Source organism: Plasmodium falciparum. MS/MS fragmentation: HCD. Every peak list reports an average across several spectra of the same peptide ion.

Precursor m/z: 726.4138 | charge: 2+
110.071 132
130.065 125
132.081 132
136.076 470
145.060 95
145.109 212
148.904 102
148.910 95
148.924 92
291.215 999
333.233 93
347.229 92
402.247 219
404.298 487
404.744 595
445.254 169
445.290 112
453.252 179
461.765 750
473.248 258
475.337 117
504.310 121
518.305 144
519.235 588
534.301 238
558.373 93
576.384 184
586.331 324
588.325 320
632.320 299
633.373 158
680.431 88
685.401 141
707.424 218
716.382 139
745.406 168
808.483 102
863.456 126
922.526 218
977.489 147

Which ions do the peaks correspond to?
291.22  y1 +K(+144.10)
404.30  y2 +I
475.34  y3 +A
576.38  y4 +T
707.42  y5 +M
519.24  b3 +(+144.10)-VC(+57.02)D
632.32  b4 +L
745.41  b5 +I
977.49  b7 +MT
558.37  y4-H2O
402.25  y6-NH3++
473.25  int. DLIM
145.11  intact tag

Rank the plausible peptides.
(+144.10)-VC(+57.02)DLIMTAIK(+144.10)
How sure: high, 99%
Alternatives: none found

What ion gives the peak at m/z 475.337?
Identity of m/z 475.337: y3 - the last 3 residues (AIK), charge 1+.

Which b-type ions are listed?
b3, b4, b5 and b7.

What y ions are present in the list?
y1, y2, y3, y4 and y5.